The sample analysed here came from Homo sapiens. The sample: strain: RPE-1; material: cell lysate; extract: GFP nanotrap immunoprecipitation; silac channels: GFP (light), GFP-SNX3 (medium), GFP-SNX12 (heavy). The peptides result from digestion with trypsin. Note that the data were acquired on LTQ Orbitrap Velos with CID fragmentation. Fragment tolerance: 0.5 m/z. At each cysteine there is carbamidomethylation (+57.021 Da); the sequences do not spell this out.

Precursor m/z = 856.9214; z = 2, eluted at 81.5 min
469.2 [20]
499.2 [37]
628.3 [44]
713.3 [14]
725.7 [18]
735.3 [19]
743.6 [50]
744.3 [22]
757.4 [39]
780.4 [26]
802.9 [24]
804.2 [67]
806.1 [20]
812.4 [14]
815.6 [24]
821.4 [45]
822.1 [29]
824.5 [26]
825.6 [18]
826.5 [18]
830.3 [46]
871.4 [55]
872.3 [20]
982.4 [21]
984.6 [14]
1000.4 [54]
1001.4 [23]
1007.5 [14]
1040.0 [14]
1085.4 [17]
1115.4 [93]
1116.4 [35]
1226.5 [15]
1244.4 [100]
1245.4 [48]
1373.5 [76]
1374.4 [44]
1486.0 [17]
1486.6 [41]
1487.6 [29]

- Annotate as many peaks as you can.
  469.2  b4
499.2  y5
628.3  y6
713.3  b6
743.6  y13++
757.4  y7
871.4  y8
872.3  y8 M+1
982.4  y9-H2O
1000.4  y9
1001.4  y9 M+1
1085.4  b9
1115.4  y10
1116.4  y10 M+1
1226.5  y11-H2O
1244.4  y11
1245.4  y11 M+1
1373.5  y12
1374.4  y12 M+1
1486.6  y13
1487.6  y13 M+1

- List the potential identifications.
  LLLEEDENEESGSIK(+8) (prob. 99%)